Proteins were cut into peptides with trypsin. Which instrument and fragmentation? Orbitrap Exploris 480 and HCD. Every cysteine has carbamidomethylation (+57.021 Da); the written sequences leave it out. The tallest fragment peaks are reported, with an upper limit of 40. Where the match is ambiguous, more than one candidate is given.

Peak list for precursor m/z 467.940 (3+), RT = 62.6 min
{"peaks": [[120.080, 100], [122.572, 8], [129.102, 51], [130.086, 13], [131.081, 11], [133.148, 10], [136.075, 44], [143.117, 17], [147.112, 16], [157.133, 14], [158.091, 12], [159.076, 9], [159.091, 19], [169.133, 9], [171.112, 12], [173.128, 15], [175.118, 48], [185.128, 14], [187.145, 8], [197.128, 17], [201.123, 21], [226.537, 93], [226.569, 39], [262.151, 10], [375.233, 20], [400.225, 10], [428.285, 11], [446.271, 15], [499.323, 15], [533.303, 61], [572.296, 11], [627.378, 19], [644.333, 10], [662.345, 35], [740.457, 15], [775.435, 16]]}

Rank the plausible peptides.
KVSLAQLESALSR
Reliability: almost certain

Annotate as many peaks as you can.
122.57  y2-H2O^2
158.09  y1-NH3
175.12  y1
262.15  y2
375.23  y3
428.29  b4
446.27  y4
499.32  b5
533.30  y5
627.38  b6
644.33  y6-H2O
662.35  y6
740.46  b7
775.44  y7

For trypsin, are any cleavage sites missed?
1 found, after K1.

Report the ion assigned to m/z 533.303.
What appears at m/z 533.303 is y5, namely the last 5 residues (SALSR), charge 1+.

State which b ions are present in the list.
b4, b5, b6 and b7.

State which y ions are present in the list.
y1, y2, y3, y4, y5, y6 and y7.